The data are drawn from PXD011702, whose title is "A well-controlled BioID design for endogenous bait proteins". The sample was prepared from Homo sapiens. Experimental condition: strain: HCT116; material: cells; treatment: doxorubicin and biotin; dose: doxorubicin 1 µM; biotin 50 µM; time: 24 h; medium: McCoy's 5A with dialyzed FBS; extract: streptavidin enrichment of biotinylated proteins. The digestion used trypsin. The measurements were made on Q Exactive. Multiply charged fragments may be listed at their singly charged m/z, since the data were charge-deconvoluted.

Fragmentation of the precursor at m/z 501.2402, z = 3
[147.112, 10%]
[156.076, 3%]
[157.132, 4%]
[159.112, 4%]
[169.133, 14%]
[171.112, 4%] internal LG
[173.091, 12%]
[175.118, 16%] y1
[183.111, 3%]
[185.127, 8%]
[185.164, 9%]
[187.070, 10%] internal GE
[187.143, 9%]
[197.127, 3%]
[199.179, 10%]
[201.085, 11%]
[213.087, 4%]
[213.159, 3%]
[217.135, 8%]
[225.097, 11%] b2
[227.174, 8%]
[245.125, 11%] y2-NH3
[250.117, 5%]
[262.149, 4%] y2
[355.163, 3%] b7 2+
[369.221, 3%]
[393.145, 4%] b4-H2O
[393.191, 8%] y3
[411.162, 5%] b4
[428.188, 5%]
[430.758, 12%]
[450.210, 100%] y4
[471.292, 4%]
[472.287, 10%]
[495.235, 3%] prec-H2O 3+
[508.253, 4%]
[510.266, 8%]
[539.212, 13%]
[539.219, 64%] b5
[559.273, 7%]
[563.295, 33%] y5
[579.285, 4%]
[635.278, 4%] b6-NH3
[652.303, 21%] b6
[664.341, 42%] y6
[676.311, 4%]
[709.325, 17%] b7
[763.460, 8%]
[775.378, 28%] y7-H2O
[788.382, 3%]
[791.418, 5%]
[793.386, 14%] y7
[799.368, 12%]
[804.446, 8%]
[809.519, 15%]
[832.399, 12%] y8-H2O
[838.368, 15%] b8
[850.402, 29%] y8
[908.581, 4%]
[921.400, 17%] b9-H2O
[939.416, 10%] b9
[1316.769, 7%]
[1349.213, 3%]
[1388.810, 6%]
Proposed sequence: HSGEQLGETLGMSR (prob. 99%)
Calculated mass: 1500.6991 Da
Matched intensity: 64%
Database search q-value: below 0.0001
Protein's organism: Escherichia coli
Stretches of unproven order: H1-S2, G3-E4